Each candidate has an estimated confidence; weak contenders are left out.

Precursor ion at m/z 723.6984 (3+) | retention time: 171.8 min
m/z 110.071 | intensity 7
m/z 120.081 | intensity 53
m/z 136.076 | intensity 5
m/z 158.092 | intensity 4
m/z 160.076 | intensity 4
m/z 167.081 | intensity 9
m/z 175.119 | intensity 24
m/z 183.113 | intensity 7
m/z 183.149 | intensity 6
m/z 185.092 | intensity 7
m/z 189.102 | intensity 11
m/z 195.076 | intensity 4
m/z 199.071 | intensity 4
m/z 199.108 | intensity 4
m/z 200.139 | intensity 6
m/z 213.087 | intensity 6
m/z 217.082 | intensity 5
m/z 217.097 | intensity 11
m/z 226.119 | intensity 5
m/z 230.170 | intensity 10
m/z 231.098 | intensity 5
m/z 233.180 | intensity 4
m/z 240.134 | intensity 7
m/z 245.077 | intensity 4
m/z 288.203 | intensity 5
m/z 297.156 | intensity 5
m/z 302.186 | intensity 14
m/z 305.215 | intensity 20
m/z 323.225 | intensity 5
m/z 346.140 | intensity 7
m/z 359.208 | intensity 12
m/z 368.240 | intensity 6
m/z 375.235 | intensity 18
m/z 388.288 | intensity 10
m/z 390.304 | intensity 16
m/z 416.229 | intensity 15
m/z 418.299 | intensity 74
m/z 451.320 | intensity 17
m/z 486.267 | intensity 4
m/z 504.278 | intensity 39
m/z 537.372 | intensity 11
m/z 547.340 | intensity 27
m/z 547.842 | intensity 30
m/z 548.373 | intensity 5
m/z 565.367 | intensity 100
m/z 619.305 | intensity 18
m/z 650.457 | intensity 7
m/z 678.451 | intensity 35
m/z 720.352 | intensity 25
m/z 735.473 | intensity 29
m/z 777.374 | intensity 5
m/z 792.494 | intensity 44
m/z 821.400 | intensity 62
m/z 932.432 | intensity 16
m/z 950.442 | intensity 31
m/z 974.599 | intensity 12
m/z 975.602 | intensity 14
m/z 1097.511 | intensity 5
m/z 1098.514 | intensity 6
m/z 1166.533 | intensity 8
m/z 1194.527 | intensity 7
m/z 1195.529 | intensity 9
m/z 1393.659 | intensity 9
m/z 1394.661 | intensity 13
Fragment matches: 120.081 is immonium F, 158.092 is y1-NH3, 175.119 is y1, 199.071 is internal TD-H2O, 213.087 is internal ET-H2O, 217.082 is internal TD, 231.098 is internal ET, 245.077 is internal DE, 288.203 is y2, 305.215 is cleaved tag, 375.235 is y3, 390.304 is a1, 418.299 is b1, 486.267 is y4-H2O, 504.278 is y4, 537.372 is a2, 565.367 is b2, 619.305 is y5, 650.457 is a3, 678.451 is b3, 720.352 is y6, 735.473 is b4, 792.494 is b5, 821.400 is y7, 932.432 is y8-H2O, 950.442 is y8, 974.599 is b7-H3PO4, 975.602 is b7-H3PO4 M+1, 1097.511 is y9, 1098.514 is y9 M+1, 1166.533 is y10-H3PO4, 1393.659 is y13-H3PO4, 1394.661 is y13-H3PO4 M+1
Peptide call: [TMTpro]-LFIGGLS[Phospho]FETTDESLR
Est. probability: 99%
Lower-ranked matches: none
PTMs: a TMTpro tag on the N-terminus and phosphorylation on S7
Chemical formula: C88[13C]7H151N20[15N]2O33P
Mass error: +0.3 ppm
Bond coverage: 14 of 15
Observed mass: 2168.073 Da
Order taken from the database: L6-S7

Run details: The specimen is from Homo sapiens. Recorded for this sample: material: cortical organoids. Digestion was done with trypsin. Acquired on Orbitrap Fusion Lumos with HCD.